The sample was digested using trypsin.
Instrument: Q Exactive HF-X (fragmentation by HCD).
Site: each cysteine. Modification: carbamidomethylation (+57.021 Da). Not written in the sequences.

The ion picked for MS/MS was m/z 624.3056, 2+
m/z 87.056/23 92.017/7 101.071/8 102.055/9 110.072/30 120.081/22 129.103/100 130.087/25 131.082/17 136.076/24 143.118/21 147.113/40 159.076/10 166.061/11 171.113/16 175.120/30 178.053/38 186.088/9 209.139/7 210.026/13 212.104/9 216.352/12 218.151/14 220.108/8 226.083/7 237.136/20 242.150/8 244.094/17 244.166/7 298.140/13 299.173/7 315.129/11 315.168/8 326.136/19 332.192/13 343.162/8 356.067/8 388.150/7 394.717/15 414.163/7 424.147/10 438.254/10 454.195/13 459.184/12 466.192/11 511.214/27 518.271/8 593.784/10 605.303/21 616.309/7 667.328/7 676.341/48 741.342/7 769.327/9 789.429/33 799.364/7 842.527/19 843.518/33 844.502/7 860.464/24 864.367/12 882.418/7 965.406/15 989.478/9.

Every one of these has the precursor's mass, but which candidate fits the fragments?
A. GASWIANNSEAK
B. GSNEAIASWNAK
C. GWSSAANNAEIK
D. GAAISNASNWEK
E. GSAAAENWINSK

B, sequence GSNEAIASWNAK. Matched b and y ions: 2 for A, 10 for B, 1 for C, 1 for D and 1 for E.

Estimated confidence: confident, 99%
Peak labels: 129.103 y1-H2O, 676.341 y6, 147.113 y1, 789.429 y7, 130.087 y1-NH3, 860.464 y8, 87.056 N immonium, 605.303 y5, 218.151 y2, 332.192 y3, 459.184 b5, 315.129 int NEA, 102.055 E immonium, 315.168 y3-NH3, 518.271 y4, 388.150 b4